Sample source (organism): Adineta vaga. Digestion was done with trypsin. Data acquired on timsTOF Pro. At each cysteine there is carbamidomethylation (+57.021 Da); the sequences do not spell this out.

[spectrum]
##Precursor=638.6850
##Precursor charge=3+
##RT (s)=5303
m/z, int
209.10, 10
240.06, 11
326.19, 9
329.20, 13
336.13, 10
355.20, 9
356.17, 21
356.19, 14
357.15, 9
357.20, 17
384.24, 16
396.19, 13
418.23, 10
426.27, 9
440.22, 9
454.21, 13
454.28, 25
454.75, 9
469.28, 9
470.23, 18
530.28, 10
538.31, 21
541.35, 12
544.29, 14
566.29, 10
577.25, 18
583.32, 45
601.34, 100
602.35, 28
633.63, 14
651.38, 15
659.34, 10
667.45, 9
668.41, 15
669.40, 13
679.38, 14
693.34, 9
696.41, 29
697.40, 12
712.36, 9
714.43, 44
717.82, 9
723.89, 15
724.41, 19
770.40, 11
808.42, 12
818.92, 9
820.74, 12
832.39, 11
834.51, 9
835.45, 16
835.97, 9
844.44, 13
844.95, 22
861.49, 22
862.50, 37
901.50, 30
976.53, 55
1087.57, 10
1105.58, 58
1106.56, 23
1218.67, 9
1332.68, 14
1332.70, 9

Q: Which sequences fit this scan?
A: LLGGQINLEDFIFAHVK (confidence 99%)

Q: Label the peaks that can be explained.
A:
ion	m/z
int. FAH	356.17
y4	454.28
b5	469.28
y14^3	544.29
y5	601.34
a7	668.41
b7-NH3	679.38
b7	696.41
y6-NH3	697.40
y6	714.43
y15-H2O^2	835.45
y15^2	844.44
y15^2 M+1	844.95
y7	861.49
y8	976.53
y9-H2O	1087.57
y9	1105.58
y10	1218.67
y11	1332.70